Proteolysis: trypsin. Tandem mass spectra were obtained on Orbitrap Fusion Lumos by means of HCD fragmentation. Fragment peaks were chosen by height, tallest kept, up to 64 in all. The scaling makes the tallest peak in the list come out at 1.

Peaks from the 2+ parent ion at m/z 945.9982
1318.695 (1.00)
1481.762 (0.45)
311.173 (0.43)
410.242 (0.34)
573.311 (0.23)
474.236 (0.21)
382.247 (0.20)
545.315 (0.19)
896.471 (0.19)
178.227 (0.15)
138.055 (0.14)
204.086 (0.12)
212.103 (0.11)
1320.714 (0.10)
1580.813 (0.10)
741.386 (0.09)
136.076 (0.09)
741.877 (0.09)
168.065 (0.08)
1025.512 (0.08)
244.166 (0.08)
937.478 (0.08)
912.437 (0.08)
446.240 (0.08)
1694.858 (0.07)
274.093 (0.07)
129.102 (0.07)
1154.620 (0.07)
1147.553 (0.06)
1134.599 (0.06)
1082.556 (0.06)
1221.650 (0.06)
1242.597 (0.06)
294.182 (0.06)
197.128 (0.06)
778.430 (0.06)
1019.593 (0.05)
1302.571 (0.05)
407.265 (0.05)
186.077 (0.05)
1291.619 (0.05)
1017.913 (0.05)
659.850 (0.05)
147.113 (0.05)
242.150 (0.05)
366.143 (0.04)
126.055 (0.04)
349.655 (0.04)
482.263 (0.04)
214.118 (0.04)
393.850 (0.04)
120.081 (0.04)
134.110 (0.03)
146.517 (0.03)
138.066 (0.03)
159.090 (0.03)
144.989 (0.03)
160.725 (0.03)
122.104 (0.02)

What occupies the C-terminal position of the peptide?
Lysine (K)

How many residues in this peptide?
16 residues long.

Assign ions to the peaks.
{"y11": 1318.70, "y12": 1481.76, "b3": 311.17, "b4": 410.24, "b5": 573.31, "int PNVY": 474.24, "a4": 382.25, "y15^2": 896.47, "int PN": 212.10, "y13": 1580.81, "y12^2": 741.39, "imm. Y": 136.08, "precursor-17^2": 937.48, "y14": 1694.86, "y1-18": 129.10, "y9": 1134.60, "y10": 1221.65, "b11": 1242.60, "y2": 294.18, "b2": 197.13, "y6": 778.43, "y8": 1019.59, "y3": 407.27, "y11^2": 659.85, "y1": 147.11, "int QL": 242.15, "int NV": 214.12, "imm. F": 120.08}

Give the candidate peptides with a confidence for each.
VPNVYPSDQLEIELFK (confidence 99%)

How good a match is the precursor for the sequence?
theoretical_mz=945.9960; error=+2.3 ppm.

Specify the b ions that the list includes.
b2, b3, b4, b5 and b11.

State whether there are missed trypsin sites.
Count: 0.

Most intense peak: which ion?
The peak at m/z 1318.695 belongs to y11, i.e. the last 11 residues (PSDQLEIELFK), charge 1+.